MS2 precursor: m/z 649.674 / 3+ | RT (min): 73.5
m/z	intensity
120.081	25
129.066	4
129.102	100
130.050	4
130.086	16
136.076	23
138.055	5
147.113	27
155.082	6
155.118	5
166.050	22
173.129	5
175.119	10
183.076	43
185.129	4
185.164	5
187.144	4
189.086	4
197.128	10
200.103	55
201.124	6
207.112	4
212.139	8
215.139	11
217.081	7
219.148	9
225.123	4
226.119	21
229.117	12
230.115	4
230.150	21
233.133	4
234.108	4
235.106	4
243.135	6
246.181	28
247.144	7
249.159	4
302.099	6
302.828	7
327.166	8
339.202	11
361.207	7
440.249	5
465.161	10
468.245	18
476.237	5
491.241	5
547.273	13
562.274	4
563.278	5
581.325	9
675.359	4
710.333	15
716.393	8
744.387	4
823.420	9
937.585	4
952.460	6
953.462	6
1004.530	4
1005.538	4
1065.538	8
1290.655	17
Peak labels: 129.102 = y1-H2O; 130.086 = y1-NH3; 136.076 = imm(Y); 147.113 = y1; 183.076 = b2-NH3; 200.103 = b2; 246.181 = y2; 302.099 = internal ADD; 339.202 = internal PQL; 361.207 = y3; 465.161 = internal YADD; 468.245 = internal PQLE; 476.237 = y4; 547.273 = y5; 581.325 = internal PQLEI; 710.333 = y6; 744.387 = internal PQLEIY; 823.420 = y7; 952.460 = y8; 953.462 = y8 iso1; 1065.538 = y9; 1290.655 = y11
Hits:
#1 AQIDTKPQLEIYADDVK - 0.99
Chemical formula: C86H139N21O30; Calculated monoisotopic mass: 1945.9997 Da; Matched intensity: 58%; Organism: Proteus mirabilis; Precursor neutral mass: 1946.000 Da

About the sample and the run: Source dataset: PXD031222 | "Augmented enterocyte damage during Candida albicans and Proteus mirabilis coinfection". The study covers Candida albicans and Proteus mirabilis HI4320. Digestion protease: trypsin. The data come from Q Exactive HF.